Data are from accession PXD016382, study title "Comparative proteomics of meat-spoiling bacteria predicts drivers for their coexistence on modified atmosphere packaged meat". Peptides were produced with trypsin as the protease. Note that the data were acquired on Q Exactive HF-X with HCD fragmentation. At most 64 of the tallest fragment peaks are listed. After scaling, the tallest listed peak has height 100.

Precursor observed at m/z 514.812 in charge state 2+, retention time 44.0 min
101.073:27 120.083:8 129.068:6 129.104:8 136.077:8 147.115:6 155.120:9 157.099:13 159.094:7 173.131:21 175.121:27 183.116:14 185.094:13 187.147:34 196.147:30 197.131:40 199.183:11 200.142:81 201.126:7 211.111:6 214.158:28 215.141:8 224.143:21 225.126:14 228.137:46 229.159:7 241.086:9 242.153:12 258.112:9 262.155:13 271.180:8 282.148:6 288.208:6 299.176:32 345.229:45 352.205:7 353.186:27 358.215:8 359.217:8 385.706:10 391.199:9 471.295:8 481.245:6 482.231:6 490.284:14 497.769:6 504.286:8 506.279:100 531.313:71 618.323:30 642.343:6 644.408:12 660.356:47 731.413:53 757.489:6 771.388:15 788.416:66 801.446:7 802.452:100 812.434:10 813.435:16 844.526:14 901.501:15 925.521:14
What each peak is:
  129.10 y1-H2O
  147.12 y1
  157.10 a2
  185.09 b2
  471.30 y9^2
  531.31 y5
  644.41 y6
  757.49 y7
  844.53 y8
Rank 1: SPSILPSVTK
How sure: 90%
Formula: C46H81N11O15
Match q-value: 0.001
Neutral mass: 1027.609 Da
Stretches of unproven order: P6-T9
Looks chimeric with: NLALNIESR/2 at m/z 515.30, with y1 175.12, b2 228.14, y2 262.16, b3 299.18, y3 391.20, y4 504.29, y6 731.41, y7 802.45